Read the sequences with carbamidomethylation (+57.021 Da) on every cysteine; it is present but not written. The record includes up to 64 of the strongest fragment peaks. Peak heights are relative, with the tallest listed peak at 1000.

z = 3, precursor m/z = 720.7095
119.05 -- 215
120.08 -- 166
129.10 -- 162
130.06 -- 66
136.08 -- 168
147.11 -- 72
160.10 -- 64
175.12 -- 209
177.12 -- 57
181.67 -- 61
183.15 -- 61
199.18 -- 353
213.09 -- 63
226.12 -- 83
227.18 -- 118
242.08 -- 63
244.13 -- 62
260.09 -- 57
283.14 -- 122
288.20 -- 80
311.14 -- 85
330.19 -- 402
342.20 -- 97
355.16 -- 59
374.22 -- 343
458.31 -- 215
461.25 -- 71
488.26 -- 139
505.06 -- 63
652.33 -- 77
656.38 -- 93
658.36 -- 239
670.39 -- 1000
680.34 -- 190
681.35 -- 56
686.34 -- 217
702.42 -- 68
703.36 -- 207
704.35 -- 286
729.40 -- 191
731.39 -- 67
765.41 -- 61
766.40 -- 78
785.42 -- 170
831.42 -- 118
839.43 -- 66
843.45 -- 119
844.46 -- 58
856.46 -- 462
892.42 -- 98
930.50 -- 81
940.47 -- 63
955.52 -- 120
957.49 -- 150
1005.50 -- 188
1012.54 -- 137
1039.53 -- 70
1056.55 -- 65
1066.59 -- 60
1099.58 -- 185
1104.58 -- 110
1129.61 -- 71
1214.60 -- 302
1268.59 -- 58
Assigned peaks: 175.12 is y1, 488.26 is y5, 658.36 is y7, 729.40 is y8, 843.45 is y9, 957.49 is y10, 1056.55 is y11, 680.34 is b7, 892.42 is b9, 1005.50 is b10, 1104.58 is b11, 940.47 is y10-NH3, 1039.53 is y11-NH3, 856.46 is b18-H2O++
Peptide: VSAEHGVPDIVVNNAGIGQAGR
Confidence: high
Modified residues: none
Calculated monoisotopic mass: 2159.1083 Da
Mass error: -0.8 ppm
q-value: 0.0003
Precursor neutral mass: 2159.107 Da
Order not fixed by the main ion series: V1-V7, P8-D9, G16-I17, G18-G21
Looks chimeric with: LLDSGVADPDAVLR, charge 2, m/z 720.89; its peaks: 227.18 is b2, 288.20 is y2, 342.20 is b3, 458.31 is y4, 670.39 is y6, 785.42 is y7, 955.52 is y9, 1012.54 is y10, 1099.58 is y11, 1214.60 is y12

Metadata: Organism of origin: Mycobacterium tuberculosis H37Rv. Proteolysis was carried out with trypsin. MS used: Orbitrap Eclipse.